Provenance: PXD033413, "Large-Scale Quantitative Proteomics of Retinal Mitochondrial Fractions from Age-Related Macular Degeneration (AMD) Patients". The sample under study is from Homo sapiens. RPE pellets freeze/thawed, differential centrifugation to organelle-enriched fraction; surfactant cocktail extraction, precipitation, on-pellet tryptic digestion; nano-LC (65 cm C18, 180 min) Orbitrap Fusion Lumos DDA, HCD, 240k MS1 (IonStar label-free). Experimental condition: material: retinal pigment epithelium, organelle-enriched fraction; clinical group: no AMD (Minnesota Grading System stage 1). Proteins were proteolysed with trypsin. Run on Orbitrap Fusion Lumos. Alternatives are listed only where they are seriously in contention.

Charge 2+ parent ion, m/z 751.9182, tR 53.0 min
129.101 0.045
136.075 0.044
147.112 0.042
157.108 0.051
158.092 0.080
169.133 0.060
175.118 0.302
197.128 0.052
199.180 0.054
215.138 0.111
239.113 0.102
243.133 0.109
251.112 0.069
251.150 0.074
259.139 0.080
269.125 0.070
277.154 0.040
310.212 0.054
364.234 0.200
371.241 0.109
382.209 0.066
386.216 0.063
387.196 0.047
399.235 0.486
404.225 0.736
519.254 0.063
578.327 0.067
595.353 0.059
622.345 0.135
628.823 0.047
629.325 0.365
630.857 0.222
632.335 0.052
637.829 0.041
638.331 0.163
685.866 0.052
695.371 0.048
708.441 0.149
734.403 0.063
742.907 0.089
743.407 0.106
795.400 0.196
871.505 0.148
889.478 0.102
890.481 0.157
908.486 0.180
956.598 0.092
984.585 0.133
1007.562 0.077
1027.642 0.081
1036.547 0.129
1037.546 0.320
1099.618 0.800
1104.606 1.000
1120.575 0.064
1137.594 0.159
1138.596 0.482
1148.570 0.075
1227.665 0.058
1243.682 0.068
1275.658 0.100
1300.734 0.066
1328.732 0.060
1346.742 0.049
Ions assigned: 136.075 immonium Y | 157.108 y1-18 | 158.092 y1-17 | 169.133 int. PV-28 | 175.118 y1 | 197.128 int. PV | 215.138 a2 | 243.133 b2 | 259.139 y2-17 | 277.154 int. IY | 310.212 int. PVI | 371.241 a3 | 382.209 b3-17 | 386.216 y3-18 | 387.196 y3-17 | 399.235 b3 | 404.225 y3 | 519.254 y4 | 578.327 b5-17 | 595.353 b5 | 622.345 y10-17^2 | 630.857 y10^2 | 632.335 y5 | 695.371 y11^2 | 708.441 b6 | 742.907 parent-18^2 | 743.407 parent-17^2 | 795.400 y6 | 871.505 b7 | 890.481 y7-18 | 908.486 y7 | 956.598 a8 | 984.585 b8 | 1007.562 y8 | 1099.618 b9 | 1104.606 y9 | 1227.665 b10 | 1243.682 y10-17 | 1300.734 a11 | 1328.732 b11
Likeliest peptide: LERPVIYIDQTR - near certain, 99%
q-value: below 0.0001 | Residues whose order the peaks leave open: none